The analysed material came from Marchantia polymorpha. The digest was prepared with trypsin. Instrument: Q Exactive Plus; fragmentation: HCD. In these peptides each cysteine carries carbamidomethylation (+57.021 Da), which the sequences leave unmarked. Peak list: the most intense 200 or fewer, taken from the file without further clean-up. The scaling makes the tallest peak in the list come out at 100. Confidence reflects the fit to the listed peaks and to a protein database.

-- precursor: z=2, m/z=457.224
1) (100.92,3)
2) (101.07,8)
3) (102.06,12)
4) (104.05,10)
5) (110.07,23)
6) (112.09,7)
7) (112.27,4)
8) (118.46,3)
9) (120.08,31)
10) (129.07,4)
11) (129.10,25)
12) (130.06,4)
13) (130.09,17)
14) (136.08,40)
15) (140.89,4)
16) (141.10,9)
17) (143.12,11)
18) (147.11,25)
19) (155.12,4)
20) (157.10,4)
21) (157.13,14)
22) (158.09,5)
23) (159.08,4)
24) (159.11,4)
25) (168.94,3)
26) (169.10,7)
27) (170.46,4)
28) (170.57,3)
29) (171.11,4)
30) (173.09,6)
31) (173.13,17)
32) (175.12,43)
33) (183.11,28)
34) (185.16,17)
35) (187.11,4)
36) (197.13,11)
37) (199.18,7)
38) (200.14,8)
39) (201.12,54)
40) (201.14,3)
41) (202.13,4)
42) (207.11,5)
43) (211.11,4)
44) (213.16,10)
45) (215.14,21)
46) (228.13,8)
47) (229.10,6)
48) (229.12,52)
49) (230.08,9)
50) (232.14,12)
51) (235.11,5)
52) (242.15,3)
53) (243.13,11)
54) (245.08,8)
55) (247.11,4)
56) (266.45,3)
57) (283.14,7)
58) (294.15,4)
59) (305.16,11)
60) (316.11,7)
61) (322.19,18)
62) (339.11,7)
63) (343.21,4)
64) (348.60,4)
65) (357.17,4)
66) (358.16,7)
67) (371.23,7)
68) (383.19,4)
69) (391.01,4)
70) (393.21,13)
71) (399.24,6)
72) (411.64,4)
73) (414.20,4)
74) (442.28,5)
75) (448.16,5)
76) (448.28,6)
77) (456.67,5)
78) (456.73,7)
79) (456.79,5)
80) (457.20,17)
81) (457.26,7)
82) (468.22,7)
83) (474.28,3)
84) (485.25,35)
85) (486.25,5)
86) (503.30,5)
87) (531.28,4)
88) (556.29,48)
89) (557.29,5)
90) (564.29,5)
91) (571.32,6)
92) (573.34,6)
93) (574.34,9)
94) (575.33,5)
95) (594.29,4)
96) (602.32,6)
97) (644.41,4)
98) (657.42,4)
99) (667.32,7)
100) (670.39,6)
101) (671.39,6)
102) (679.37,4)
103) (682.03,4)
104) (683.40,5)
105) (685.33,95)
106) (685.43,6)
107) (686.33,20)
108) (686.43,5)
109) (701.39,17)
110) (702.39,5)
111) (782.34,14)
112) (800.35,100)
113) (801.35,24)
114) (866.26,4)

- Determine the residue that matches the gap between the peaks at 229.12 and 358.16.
  They sit 129.04 apart, and that matches glutamate (E) (residue mass 129.04).

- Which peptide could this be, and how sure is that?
  LDEAYFR
Conf.: 0.99
Could also be: none

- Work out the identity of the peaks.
  imm. E = 102.06 | imm. R-NH3 = 112.09 | imm. F = 120.08 | imm. Y = 136.08 | y1-NH3 = 158.09 | y1 = 175.12 | a2 = 201.12 | a2 isotope = 202.13 | internal AY-CO = 207.11 | b2-H2O = 211.11 | b2 = 229.12 | internal AY = 235.11 | internal DE = 245.08 | y2-NH3 = 305.16 | internal DEA = 316.11 | y2 = 322.19 | b3 = 358.16 | y3-NH3 = 468.22 | y3 = 485.25 | y3 isotope = 486.25 | y4 = 556.29 | y4 isotope = 557.29 | y5-H2O = 667.32 | y5 = 685.33 | y5 isotope = 686.33 | y6-H2O = 782.34 | y6 = 800.35 | y6 isotope = 801.35

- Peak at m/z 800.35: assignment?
  Identity of m/z 800.35: y6 - the last 6 residues (DEAYFR), charge 1+.

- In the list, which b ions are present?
  b2 and b3.

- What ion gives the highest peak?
  m/z 800.35 is y6: the last 6 residues (DEAYFR), charge 1+.

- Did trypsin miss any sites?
  None present.